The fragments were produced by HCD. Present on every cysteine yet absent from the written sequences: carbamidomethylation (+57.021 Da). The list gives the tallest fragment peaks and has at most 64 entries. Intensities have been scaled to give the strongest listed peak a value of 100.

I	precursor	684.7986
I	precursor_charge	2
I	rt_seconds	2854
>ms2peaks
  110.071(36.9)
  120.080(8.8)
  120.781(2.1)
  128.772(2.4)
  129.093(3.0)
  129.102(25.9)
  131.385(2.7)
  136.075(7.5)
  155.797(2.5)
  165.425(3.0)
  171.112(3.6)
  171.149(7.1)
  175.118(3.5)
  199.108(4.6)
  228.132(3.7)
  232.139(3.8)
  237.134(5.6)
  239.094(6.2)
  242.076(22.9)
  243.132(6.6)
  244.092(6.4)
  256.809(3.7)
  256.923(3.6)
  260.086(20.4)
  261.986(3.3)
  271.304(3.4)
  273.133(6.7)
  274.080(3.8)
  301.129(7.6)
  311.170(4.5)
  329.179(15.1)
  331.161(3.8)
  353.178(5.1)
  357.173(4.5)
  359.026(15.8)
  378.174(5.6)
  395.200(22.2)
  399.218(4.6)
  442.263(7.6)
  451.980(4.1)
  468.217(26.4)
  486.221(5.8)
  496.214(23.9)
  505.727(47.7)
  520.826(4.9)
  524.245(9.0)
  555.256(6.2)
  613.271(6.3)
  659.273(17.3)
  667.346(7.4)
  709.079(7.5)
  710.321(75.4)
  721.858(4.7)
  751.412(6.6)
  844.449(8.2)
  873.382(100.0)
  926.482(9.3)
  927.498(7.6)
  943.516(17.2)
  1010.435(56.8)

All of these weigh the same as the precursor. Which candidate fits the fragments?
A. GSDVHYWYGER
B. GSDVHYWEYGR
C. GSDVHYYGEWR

Option B, GSDVHYWEYGR. b and y ions with a match: 10 for A, 12 for B and 9 for C.

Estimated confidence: 99%
Peak labels:
873.382,y6
710.321,y5
1010.435,y7
505.727,y7²⁺
110.071,Imm-H
468.217,a5
496.214,b5
242.076,b3-H2O
395.200,y3
260.086,b3
659.273,b6
524.245,y4
301.129,internal HY
136.075,Imm-Y
273.133,internal HY-CO
555.256,y8²⁺
237.134,internal VH
378.174,y3-NH3
232.139,y2
175.118,y1